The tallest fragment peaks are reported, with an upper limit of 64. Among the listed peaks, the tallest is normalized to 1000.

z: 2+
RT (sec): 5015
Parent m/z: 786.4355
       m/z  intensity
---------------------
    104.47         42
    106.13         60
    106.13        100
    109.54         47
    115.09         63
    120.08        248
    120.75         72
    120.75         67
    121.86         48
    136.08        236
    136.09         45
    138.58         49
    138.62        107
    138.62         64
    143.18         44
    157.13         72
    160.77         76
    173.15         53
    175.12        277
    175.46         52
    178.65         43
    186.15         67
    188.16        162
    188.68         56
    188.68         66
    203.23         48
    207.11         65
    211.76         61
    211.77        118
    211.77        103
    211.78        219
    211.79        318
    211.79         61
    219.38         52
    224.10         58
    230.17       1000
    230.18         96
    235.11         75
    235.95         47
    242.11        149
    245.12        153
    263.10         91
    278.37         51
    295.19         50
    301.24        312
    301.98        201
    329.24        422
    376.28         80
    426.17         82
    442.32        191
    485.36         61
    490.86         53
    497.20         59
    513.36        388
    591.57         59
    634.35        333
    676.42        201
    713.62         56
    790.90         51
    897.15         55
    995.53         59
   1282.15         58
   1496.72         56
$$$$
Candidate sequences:
* (tmt)-VIAYFDGTTLSR [0.99]
Theoretical neutral mass: 1570.8558 Da
Precursor error: +0.4 ppm
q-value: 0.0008
Protein: Histone-lysine N-methyltransferase eggless (egg, Q32KD2)
Protein positions: 536-547
Taxon: Drosophila melanogaster
Observed mass: 1570.856 Da
Order not shown by the fragments: F5-D6, T8-S11
Fragment annotation:
* 230.17 = whole tag
* 329.24 = b(1)
* 513.36 = b(3)
* 634.35 = y(6)
* 301.24 = a(1)
* 175.12 = y(1)
* 120.08 = imm(F)
* 136.08 = imm(Y)
* 676.42 = b(4)
* 442.32 = b(2)
* 245.12 = y(2)-17
* 426.17 = int. YFD
* 485.36 = a(3)
* 995.53 = b(7)
* 497.20 = int. AYFD

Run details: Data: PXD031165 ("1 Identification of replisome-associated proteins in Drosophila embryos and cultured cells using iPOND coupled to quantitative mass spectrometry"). Material from Drosophila melanogaster was analysed. The sample: material: whole embryos; time: 3-5 h after egg laying (post-MZT); extract: iPOND streptavidin pull-down of EdU-labelled nascent chromatin; multiplexed conditions: EdU pulse and thymidine chase replicates. Protease used: trypsin. Note that fragmentation was by HCD.